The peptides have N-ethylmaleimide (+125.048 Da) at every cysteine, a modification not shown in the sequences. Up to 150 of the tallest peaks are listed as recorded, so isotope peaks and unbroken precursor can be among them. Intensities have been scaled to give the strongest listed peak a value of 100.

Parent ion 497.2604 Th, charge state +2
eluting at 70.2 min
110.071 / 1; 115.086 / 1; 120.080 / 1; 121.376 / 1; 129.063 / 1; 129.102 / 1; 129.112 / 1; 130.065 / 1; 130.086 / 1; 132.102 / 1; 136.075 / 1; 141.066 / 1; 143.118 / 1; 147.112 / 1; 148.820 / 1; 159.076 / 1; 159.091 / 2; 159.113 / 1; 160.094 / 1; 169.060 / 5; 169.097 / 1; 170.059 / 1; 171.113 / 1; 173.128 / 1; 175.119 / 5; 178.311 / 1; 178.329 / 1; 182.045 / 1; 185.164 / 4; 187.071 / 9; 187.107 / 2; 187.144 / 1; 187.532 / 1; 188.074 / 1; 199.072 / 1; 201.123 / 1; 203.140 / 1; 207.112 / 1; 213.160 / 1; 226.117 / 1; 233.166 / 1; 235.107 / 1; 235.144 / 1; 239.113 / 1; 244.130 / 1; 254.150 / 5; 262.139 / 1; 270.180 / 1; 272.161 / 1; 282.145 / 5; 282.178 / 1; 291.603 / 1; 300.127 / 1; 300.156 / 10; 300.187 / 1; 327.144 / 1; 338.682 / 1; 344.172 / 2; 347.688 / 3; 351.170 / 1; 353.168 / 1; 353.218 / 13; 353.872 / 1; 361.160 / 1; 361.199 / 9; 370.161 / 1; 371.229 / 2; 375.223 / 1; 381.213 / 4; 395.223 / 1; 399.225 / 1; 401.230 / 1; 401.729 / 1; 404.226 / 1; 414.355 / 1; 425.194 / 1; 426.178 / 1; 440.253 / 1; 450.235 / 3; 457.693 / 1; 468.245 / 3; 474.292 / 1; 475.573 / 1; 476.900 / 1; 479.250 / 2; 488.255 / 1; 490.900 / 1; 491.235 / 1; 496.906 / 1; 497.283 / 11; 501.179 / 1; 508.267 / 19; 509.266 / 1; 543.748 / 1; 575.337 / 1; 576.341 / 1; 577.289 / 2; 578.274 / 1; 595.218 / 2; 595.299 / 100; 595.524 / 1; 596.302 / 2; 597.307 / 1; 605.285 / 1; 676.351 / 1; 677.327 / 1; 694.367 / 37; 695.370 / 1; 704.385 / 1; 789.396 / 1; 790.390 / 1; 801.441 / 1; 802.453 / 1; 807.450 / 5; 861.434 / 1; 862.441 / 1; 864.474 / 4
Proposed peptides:
1. EGLVSFWR	very high
PTMs: none
Formula: C47H68N12O12
Cleavages seen: 7 of 7
Order not shown by the fragments: none
Peak assignments: 120.080 is immonium F; 129.112 is immonium R; 143.118 is int GL-CO; 159.076 is a2; 159.091 is immonium W; 159.113 is int VS-CO; 160.094 is immonium W+i; 169.060 is b2-H2O; 169.097 is int VS-H2O; 171.113 is int GL; 175.119 is y1; 185.164 is int LV-CO; 187.071 is b2; 187.107 is int VS; 207.112 is int SF-CO; 213.160 is int LV; 235.107 is int SF; 270.180 is int GLV; 272.161 is a3; 282.145 is b3-H2O; 300.156 is b3; 338.682 is y5-H2O(2+); 344.172 is y2-NH3; 347.688 is y5(2+); 361.199 is y2; 371.229 is a4; 381.213 is b4-H2O; 395.223 is y6-H2O(2+); 399.225 is b4; 404.226 is y6(2+); 468.245 is b5-H2O; 488.255 is parent-H2O(2+); 491.235 is y3-NH3; 508.267 is y3; 509.266 is y3+i; 577.289 is y4-H2O; 578.274 is y4-NH3; 595.299 is y4; 596.302 is y4+i; 597.307 is y4+2i; 676.351 is y5-H2O; 694.367 is y5; 695.370 is y5+i; 807.450 is y6; 864.474 is y7

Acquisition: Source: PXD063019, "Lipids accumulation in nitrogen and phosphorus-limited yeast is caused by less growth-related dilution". Species listed for the study: Yarrowia lipolytica and Rhodotorula toruloides. The sample: strain: IFO0880; material: cells; method: label-free data-dependent acquisition, Orbitrap Fusion Lumos. Enzyme: trypsin. Fragmentation technique: HCD.